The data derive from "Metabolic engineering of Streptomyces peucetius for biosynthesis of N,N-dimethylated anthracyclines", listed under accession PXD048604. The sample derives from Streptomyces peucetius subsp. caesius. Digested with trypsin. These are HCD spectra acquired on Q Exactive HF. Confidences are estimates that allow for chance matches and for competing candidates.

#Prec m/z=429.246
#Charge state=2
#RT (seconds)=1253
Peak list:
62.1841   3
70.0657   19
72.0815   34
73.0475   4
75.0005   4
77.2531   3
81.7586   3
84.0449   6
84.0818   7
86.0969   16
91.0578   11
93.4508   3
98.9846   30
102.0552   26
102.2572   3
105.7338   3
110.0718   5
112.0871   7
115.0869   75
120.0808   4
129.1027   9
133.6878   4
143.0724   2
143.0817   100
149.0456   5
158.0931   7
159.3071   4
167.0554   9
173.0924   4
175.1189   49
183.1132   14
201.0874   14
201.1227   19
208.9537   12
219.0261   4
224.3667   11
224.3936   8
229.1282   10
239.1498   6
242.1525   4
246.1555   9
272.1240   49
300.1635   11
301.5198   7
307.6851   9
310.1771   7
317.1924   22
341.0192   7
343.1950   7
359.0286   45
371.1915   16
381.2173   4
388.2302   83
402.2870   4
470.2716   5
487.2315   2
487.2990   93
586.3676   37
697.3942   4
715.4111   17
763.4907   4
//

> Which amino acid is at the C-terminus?
Arginine, symbol R.

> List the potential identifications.
1) AAEVVAAAR, probability 0.99

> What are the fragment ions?
  72.0815 Imm-V
  84.0449 Imm-E-H2O
  102.0552 Imm-E
  112.0871 Imm-R-NH3
  115.0869 a2
  143.0817 b2
  158.0931 y1-NH3
  173.0924 internal AE-CO
  175.1189 y1
  201.0874 internal AE
  229.1282 y2-NH3
  246.1555 y2
  272.1240 b3
  300.1635 y3-NH3
  317.1924 y3
  343.1950 a4
  371.1915 b4
  388.2302 y4
  470.2716 y5-NH3
  487.2990 y5
  586.3676 y6
  697.3942 y7-H2O
  715.4111 y7

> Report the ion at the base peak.
m/z 143.0817, ion b2, the first 2 residues (AA), charge 1+.

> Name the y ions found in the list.
y1, y2, y3, y4, y5, y6 and y7.

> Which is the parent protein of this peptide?
Glycine dehydrogenase (decarboxylating) (gcvP, A0ABY6I1X6), residues 405 to 413.

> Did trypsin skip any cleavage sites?
Missed sites: 0.